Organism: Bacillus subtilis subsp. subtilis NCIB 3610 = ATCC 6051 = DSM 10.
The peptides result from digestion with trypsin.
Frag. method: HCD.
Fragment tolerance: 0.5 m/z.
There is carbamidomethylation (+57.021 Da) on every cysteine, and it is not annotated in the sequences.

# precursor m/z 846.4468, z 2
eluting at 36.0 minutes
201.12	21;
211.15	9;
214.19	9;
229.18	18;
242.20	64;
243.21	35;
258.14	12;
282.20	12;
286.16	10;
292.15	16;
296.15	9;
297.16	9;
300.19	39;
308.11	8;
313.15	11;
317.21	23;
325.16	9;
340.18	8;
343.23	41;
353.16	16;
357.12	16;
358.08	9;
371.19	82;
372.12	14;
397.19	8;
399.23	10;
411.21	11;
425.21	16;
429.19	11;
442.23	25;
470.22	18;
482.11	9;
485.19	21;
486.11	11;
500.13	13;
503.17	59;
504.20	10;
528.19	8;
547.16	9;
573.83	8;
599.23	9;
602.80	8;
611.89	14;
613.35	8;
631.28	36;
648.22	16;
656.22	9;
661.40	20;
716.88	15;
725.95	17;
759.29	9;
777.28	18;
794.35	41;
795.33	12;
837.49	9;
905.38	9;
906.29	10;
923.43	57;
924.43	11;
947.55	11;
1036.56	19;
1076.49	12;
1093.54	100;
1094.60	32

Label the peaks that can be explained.
mz,ion
317.21,y(3) +GIK
503.17,y(5) +GE
631.28,y(6) +K
794.35,y(7) +Y
923.43,y(8) +E
1036.56,y(9) +I
1093.54,y(10) +G
611.89,y(11)++ +E
661.40,y(12)++ +V
725.95,y(13)++ +E
371.19,b(4)
470.22,b(5) +V
599.23,b(6) +E
656.22,b(7) +G
300.19,y(3)-NH3
429.19,y(4)-NH3
485.19,y(5)-H2O
613.35,y(6)-H2O
905.38,y(8)-H2O
1076.49,y(10)-NH3
602.80,y(11)-H2O++
353.16,b(4)-H2O
214.19,a(3)
442.23,a(5)
242.20,b(3) or y(2)-H2O
716.88,b(14)++ or y(13)-H2O++
837.49,precursor-H2O++
372.12,b(4) 13C
504.20,y(5) 13C
795.33,y(7) 13C
924.43,y(8) 13C
1094.60,y(10) 13C

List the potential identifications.
AGIEVEGIEYKGEGIK
ID confidence: high, 99%
Next best: nothing close